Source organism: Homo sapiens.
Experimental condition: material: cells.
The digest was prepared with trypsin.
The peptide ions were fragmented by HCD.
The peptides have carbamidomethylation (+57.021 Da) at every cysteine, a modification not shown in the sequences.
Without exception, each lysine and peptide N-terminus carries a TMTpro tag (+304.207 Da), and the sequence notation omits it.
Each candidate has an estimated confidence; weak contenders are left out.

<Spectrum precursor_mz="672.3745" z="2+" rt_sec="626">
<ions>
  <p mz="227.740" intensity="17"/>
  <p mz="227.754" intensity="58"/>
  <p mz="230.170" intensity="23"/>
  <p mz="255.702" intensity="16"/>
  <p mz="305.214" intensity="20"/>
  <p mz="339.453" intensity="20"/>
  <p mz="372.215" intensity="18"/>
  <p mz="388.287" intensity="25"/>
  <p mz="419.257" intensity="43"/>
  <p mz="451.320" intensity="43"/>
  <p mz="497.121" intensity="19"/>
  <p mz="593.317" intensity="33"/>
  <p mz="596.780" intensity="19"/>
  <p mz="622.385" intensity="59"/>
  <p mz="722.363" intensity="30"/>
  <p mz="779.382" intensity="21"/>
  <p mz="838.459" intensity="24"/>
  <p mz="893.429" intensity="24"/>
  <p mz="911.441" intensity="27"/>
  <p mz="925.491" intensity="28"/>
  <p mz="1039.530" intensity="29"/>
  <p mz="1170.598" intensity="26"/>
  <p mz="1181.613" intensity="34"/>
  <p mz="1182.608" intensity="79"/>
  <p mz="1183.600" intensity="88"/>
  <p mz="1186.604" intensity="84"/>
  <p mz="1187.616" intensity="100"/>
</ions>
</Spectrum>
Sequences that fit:
1) NSSEGNK [0.99]
PTMs: only the fixed ones; Elemental formula: C43[13C]14H96N12[15N]4O20; Matched intensity: 32%; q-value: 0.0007; Residues the ladder does not order: none
Peak labels: tag ion at 305.214; b1 at 419.257; y1 at 451.320; b3 at 593.317; y3 at 622.385; b4 at 722.363; b5 at 779.382; y5 at 838.459; b6 at 893.429; y6 at 925.491